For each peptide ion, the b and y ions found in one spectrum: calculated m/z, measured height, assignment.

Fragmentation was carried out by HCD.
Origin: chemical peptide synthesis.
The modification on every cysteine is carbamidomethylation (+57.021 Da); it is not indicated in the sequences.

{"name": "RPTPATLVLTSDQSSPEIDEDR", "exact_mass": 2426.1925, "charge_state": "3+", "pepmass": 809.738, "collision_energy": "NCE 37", "data": [[175.119, 48, "y1"], [254.161, 10, "b2"], [290.146, 28, "y2"], [369.219, 9, "b7(2+)"], [418.753, 17, "b8(2+)"], [419.188, 49, "y3"], [437.201, 14, "y7(2+)"], [525.819, 9, "b10(2+)"], [534.215, 26, "y4"], [624.346, 37, "b6"], [647.299, 35, "y5"], [737.430, 77, "b7"], [776.342, 18, "y6"], [836.499, 90, "b8"], [873.395, 100, "y7"], [949.583, 34, "b9"], [960.427, 35, "y8"], [1047.459, 37, "y9"], [1050.631, 8, "b10"], [1137.663, 7, "b11"], [1175.517, 14, "y10"], [1252.690, 21, "b12"], [1290.544, 9, "y11"], [1377.576, 12, "y12"], [1478.624, 9, "y13"]]}

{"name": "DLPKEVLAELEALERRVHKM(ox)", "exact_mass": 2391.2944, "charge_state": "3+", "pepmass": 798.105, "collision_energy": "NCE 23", "data": [[166.053, 18, "y1"], [229.118, 36, "b2"], [421.743, 47, "y6(2+)"], [454.266, 11, "b4"], [578.324, 23, "y9(2+)"], [583.309, 16, "b5"], [682.377, 12, "b6"], [699.388, 18, "y11(2+)"], [763.909, 11, "y12(2+)"], [855.970, 45, "y14(2+)"], [905.504, 43, "y15(2+)"], [970.025, 85, "y16(2+)"], [1034.073, 26, "y17(2+)"], [1082.599, 100, "y18(2+)"]]}

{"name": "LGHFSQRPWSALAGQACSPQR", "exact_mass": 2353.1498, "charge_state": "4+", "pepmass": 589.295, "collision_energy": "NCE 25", "data": [[171.113, 9, "b2"], [175.119, 8, "y1"], [200.619, 6, "y3(2+)"], [244.135, 3, "y4(2+)"], [303.178, 4, "y2"], [308.172, 4, "b3"], [324.150, 14, "y5(2+)"], [359.669, 9, "y6(2+)"], [400.230, 36, "y3"], [423.698, 3, "y7(2+)"], [452.209, 3, "y8(2+)"], [460.911, 3, "b12(3+)"], [484.590, 8, "b13(3+)"], [487.262, 54, "y4"], [487.727, 3, "y9(2+)"], [503.597, 11, "b14(3+)"], [546.283, 8, "b15(3+)"], [555.286, 3, "b9(2+)"], [562.283, 3, "y15(3+)"], [569.962, 68, "b16(3+)"], [598.802, 4, "b10(2+)"], [634.320, 53, "b11(2+)"], [647.293, 83, "y5"], [690.862, 90, "b12(2+)"], [718.330, 58, "y6"], [726.381, 100, "b13(2+)"], [747.696, 4, "y20(3+)"], [754.891, 41, "b14(2+)"], [818.921, 71, "b15(2+)"], [826.432, 6, "b7"], [854.439, 36, "b16(2+)"], [903.410, 3, "y8"], [934.455, 5, "b17(2+)"], [977.971, 5, "b18(2+)"]]}

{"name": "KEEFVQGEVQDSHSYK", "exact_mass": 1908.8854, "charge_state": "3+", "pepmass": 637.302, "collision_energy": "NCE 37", "data": [[147.113, 36, "y1"], [199.108, 3, "y3(2+)"], [258.145, 29, "b2"], [267.637, 4, "y4(2+)"], [310.176, 22, "y2"], [317.166, 5, "b5(2+)"], [368.667, 4, "y6(2+)"], [381.195, 9, "b6(2+)"], [387.187, 26, "b3"], [397.208, 58, "y3"], [409.706, 10, "b7(2+)"], [432.696, 7, "y7(2+)"], [474.227, 1, "b8(2+)"], [482.230, 8, "y8(2+)"], [534.256, 97, "b4"], [534.267, 97, "y4"], [575.262, 4, "y10(2+)"], [621.299, 72, "y5"], [633.324, 100, "b5"], [639.291, 5, "y11(2+)"], [645.304, 5, "b11(2+)"], [688.820, 2, "b12(2+)"], [688.826, 2, "y12(2+)"], [736.326, 85, "y6"], [757.350, 1, "b13(2+)"], [761.383, 20, "b6"], [818.404, 32, "b7"], [864.385, 60, "y7"], [947.447, 41, "b8"], [963.453, 43, "y8"], [1046.515, 6, "b9"], [1092.496, 6, "y9"], [1149.517, 32, "y10"], [1277.576, 3, "y11"], [1376.633, 4, "b12"], [1376.644, 4, "y12"]]}

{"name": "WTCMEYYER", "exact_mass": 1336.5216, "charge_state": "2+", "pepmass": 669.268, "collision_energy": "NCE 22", "data": [[175.119, 8, "y1"], [288.134, 42, "b2"], [304.162, 7, "y2"], [448.165, 12, "b3"], [467.225, 15, "y3"], [525.705, 26, "y7(2+)"], [576.228, 9, "y8(2+)"], [579.205, 3, "b4"], [630.288, 24, "y4"], [708.248, 4, "b5"], [759.331, 24, "y5"], [871.311, 2, "b6"], [890.371, 28, "y6"], [1050.402, 100, "y7"], [1151.450, 31, "y8"]]}

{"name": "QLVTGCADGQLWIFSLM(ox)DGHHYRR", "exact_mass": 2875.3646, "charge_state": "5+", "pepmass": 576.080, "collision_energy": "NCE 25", "data": [[175.119, 2, "y1"], [242.150, 6, "b2"], [341.218, 10, "b3"], [413.215, 8, "y6(2+)"], [442.266, 7, "b4"], [470.728, 3, "y7(2+)"], [478.895, 12, "y11(3+)"], [499.287, 12, "b5"], [516.589, 7, "y12(3+)"], [544.246, 6, "y8(2+)"], [578.616, 8, "y13(3+)"], [600.788, 7, "y9(2+)"], [616.310, 11, "y14(3+)"], [644.304, 34, "y10(2+)"], [659.318, 17, "b6"], [678.004, 6, "y16(3+)"], [716.346, 4, "y17(3+)"], [717.838, 100, "y11(2+)"], [730.355, 7, "b7"], [774.380, 53, "y12(2+)"], [825.423, 4, "y6"], [845.382, 4, "b8"], [867.420, 49, "y13(2+)"], [923.962, 20, "y14(2+)"], [1030.462, 5, "b10"], [1143.546, 3, "b11"]]}

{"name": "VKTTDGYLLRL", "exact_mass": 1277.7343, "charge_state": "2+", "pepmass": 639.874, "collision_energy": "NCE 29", "data": [[132.102, 1, "y1"], [228.171, 43, "b2"], [288.203, 4, "y2"], [329.218, 10, "b3"], [401.287, 4, "y3"], [430.266, 1, "b4"], [514.371, 5, "y4"], [526.293, 1, "y9(2+)"], [545.293, 8, "b5"], [574.327, 6, "b10(2+)"], [590.340, 43, "y10(2+)"], [602.314, 1, "b6"], [677.434, 3, "y5"], [734.456, 30, "y6"], [765.378, 1, "b7"], [849.483, 14, "y7"], [878.462, 1, "b8"], [950.531, 28, "y8"], [991.546, 1, "b9"], [1051.578, 100, "y9"], [1179.673, 2, "y10"]]}

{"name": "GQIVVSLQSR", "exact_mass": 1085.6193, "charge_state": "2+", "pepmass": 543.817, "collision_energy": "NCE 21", "data": [[175.119, 3, "y1"], [186.087, 85, "b2"], [262.151, 7, "y2"], [299.171, 69, "b3"], [390.210, 25, "y3"], [394.735, 1, "y7(2+)"], [398.240, 45, "b4"], [451.277, 18, "y8(2+)"], [497.308, 24, "b5"], [503.294, 14, "y4"], [584.340, 5, "b6"], [590.326, 69, "y5"], [689.394, 100, "y6"], [697.424, 3, "b7"], [788.462, 99, "y7"], [825.483, 2, "b8"], [901.547, 53, "y8"]]}